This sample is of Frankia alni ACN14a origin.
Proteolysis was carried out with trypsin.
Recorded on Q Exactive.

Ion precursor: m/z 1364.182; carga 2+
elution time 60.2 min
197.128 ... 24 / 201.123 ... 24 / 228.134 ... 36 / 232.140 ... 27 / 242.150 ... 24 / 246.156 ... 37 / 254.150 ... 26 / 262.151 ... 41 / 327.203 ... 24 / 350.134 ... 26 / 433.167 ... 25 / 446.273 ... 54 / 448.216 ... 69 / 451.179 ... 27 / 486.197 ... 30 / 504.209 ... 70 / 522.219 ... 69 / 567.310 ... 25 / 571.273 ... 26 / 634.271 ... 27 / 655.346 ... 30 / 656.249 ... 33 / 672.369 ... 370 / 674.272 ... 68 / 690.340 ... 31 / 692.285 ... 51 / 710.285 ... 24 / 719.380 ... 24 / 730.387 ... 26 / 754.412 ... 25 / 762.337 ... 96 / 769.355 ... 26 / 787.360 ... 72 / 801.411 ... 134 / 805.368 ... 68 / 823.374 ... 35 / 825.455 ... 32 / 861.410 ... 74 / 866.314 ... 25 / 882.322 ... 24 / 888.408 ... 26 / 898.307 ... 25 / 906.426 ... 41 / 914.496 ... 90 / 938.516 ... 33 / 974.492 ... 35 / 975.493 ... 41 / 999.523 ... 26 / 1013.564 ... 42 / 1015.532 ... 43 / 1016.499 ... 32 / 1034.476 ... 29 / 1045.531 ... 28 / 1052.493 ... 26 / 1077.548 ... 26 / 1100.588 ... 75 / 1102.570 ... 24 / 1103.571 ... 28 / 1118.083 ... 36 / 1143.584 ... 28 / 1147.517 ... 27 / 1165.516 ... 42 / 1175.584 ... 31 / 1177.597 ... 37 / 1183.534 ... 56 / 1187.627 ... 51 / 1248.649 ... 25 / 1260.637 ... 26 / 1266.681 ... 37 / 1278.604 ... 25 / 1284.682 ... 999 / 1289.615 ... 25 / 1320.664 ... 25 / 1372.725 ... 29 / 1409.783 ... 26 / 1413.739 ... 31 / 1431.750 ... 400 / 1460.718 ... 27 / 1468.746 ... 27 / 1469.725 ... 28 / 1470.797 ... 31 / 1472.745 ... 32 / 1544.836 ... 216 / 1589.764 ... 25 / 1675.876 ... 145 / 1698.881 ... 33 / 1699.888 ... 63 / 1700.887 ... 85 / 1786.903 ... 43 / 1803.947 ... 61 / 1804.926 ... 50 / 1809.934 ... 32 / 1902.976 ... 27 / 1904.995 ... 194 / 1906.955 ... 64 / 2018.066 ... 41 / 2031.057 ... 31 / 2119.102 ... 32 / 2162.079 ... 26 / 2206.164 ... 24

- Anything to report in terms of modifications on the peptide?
  None.

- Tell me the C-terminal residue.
  R (arginine).

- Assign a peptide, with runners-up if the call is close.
  1. SFDTASTITQMLFPSSVIEPETVAR (high)

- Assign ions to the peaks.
  201.123,int(TV)
246.156,y2
350.134,b3
433.167,b4-H2O
446.273,y4
451.179,b4
504.209,b5-H2O
522.219,b5
655.346,y6-NH3
672.369,y6
692.285,b7-H2O
801.411,y7
805.368,b8-H2O
823.374,b8
906.426,b9-H2O
914.496,y8
1013.564,y9
1034.476,b10-H2O
1052.493,b10
1100.588,y10
1103.571,y20 2+
1165.516,b11-H2O
1183.534,b11
1187.627,y11
1266.681,y12-H2O
1278.604,b12-H2O
1284.682,y12
1320.664,y24 2+
1413.739,y13-H2O
1431.750,y13
1544.836,y14
1675.876,y15
1786.903,y16-NH3
1803.947,y16
1904.995,y17
2018.066,y18
2119.102,y19
2206.164,y20

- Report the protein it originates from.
  Aminopeptidase N (FRAAL1858, Q0RPM3), residues 785 to 809.